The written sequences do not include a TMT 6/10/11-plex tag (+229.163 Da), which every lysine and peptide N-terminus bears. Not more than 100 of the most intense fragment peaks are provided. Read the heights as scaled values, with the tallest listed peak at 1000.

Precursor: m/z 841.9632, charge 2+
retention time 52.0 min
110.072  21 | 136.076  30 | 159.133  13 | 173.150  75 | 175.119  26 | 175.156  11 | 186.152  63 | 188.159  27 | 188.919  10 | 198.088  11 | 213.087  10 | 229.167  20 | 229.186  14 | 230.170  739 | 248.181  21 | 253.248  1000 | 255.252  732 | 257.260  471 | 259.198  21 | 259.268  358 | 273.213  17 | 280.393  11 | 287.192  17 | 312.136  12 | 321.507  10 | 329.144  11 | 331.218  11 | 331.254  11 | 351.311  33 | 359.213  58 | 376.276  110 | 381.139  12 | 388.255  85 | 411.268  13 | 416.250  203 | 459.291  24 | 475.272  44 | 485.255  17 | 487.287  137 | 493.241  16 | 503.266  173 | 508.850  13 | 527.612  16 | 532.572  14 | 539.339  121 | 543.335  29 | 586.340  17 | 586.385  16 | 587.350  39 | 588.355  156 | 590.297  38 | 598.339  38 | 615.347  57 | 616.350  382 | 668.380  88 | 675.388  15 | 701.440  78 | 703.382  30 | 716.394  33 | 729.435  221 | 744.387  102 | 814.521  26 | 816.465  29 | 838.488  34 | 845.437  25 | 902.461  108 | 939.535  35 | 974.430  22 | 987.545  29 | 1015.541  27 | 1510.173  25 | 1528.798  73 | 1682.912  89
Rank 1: WAQETGIEYK
How sure: 99%
Matched intensity: 31% | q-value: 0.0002 | Protein match: Long chain acyl-CoA synthetase 8 (KIW84_053074, A0A9D4WRR2) | Residues: 642-651 | Organism: Pisum sativum | Precursor neutral mass: 1681.912 Da
Fragment assignments: 136.076 -> imm Y, 230.170 -> intact tag, 376.276 -> y1, 388.255 -> a1, 416.250 -> b1, 459.291 -> a2, 487.287 -> b2, 539.339 -> y2, 587.350 -> a3, 615.347 -> b3, 668.380 -> y3, 716.394 -> a4, 744.387 -> b4, 838.488 -> y5, 845.437 -> b5, 902.461 -> b6, 939.535 -> y6, 987.545 -> a7, 1015.541 -> b7, 1682.912 -> p

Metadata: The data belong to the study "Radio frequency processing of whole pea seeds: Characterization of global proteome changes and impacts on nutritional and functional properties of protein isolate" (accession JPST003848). The sample comes from Lathyrus oleraceus subsp. oleraceus. The sample: material: seed protein isolate. Proteins were subjected to digestion with trypsin. The mass spectrometer used for acquisition was Q Exactive.